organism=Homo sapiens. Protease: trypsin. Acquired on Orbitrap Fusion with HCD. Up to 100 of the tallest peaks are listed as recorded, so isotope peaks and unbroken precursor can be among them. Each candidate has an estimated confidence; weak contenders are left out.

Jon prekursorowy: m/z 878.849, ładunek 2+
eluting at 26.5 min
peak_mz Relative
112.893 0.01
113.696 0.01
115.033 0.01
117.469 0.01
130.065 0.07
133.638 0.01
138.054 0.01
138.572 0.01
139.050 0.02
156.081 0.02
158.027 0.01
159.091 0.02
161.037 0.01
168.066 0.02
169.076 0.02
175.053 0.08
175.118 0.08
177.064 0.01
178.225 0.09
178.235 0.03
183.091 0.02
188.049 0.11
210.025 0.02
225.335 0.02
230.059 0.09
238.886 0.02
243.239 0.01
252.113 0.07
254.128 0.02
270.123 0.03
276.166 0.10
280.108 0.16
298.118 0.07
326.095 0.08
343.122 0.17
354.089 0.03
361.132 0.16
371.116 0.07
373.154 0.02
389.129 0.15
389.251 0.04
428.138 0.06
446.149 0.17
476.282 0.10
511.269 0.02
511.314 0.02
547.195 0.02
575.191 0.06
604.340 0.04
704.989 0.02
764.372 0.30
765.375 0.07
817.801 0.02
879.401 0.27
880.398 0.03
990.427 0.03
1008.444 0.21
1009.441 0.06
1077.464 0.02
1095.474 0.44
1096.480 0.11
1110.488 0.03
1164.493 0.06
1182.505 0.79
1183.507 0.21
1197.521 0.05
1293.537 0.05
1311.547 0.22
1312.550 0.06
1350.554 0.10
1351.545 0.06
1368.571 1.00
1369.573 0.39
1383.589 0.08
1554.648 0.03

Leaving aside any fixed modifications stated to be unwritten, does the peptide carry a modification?
Yes; acetylation on the N-terminus, carbamidomethylation on C1 and carbamidomethylation on C9.

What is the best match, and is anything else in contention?
[Acetyl]-C[Carbamidomethyl]WGESSEDC[Carbamidomethyl]QSLTR
Conf.: 0.85
Other candidates: none

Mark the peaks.
y1 at 175.118, y2 at 276.166, y3 at 389.251, y4 at 476.282, y5 at 604.340, y6 at 764.372, y8 at 1008.444, y9 at 1095.474, y10 at 1182.505, y11 at 1311.547, y12 at 1368.571, y13 at 1554.648, b2 at 389.129, b3 at 446.149, b4 at 575.191, y8-H2O at 990.427, y9-H2O at 1077.464, y10-H2O at 1164.493, y11-H2O at 1293.537, y12-H2O at 1350.554, b2-H2O at 371.116, b3-H2O at 428.138, a1 at 175.053, a2 at 361.132, a4 at 547.195, internal WGE at 373.154, Imm-W at 159.091, y6+i at 765.375, y8+i at 1009.441, y9+i at 1096.480, y10+i at 1183.507, y11+i at 1312.550, y12+i at 1369.573

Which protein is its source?
Receptor tyrosine-protein kinase erbB-2 (ERBB2, P04626), residues 204 to 217.